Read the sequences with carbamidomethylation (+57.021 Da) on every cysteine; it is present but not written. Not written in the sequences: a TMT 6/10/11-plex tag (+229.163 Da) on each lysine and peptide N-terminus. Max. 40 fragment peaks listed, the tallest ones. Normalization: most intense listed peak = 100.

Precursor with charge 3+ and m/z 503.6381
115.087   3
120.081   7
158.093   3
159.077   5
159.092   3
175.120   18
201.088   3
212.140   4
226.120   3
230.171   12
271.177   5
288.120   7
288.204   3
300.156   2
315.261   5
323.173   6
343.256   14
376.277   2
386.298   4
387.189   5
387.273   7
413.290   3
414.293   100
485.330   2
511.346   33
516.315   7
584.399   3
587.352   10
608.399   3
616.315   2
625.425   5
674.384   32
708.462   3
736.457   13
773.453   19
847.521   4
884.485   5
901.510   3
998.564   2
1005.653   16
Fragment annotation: 158.093 [y1-NH3], 159.077 [internal SA], 175.120 [y1], 201.088 [internal AE], 226.120 [internal PQ], 230.171 [cleaved tag], 271.177 [y2-NH3], 288.120 [internal SAE], 288.204 [y2], 300.156 [internal AEV], 315.261 [a1], 323.173 [internal PPQ], 343.256 [b1], 386.298 [a2], 387.189 [internal VSAE], 387.273 [y3], 414.293 [b2], 511.346 [b3], 516.315 [y4], 587.352 [y5], 608.399 [b4], 674.384 [y6], 708.462 [a5], 736.457 [b5], 773.453 [y7], 884.485 [y8-NH3], 901.510 [y8], 998.564 [y9]
Possible identities:
1. LAPPQVSAEVLR (99%)
Elemental formula: C65[13C]4H118N17[15N]O19
Precursor error: -0.0 ppm
Share of listed intensity explained: 86%
Bonds covered: 11 of 11
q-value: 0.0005
Source protein: Chaperone protein DnaK (dnaK, Q0K757)
Species: Cupriavidus necator
Measured neutral mass: 1507.892 Da
Stretches of unproven order: none

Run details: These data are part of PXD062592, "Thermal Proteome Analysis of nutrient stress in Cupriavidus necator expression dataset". Sample from Cupriavidus necator H16. Sample conditions: strain: H16; material: cells. Digestion: trypsin. Recorded on Q Exactive. Charge deconvolution was applied to those fragments whose charge was readable.